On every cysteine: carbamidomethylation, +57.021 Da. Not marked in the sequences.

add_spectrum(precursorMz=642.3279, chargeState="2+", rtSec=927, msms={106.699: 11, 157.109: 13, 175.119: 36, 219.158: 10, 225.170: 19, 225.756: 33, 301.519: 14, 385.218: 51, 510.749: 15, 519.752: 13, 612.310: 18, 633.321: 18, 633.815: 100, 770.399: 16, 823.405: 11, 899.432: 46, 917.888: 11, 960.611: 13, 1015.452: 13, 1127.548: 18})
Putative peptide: RIDEATHAGSAR
Est. probability: 0.99
Chemical formula: C51H86N20O19 | Calculated mass: 1282.6378 Da | Precursor error: +2.7 ppm | Matched intensity: 70% | Backbone bonds with an ion: 6 of 11 | Protein match: Acyl-CoA carboxylase subunit beta (OGH68_23080, A0ABY6IAN4) | Species: Streptomyces peucetius | Measured neutral mass: 1282.641 Da
What each peak is:
mz,ion
633.815,precursor-NH3^2
385.218,b3
899.432,y9
175.119,y1
1127.548,y11
633.321,precursor-H2O^2
770.399,y8
510.749,b10-H2O^2
157.109,y1-H2O
519.752,b10^2
823.405,b7

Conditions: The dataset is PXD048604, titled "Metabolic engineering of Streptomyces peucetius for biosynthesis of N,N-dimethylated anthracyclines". Taxonomy: Streptomyces peucetius subsp. caesius. Biomass lysed in SDS buffer, chloroform-methanol precipitation, RapiGest, DTT/iodoacetamide, trypsin digestion, StageTip C18 desalting; nanoLC (HSS T3 C18) on Q Exactive HF, positive DDA, MaxQuant LFQ. Digest: trypsin. Acquired on Q Exactive HF with HCD.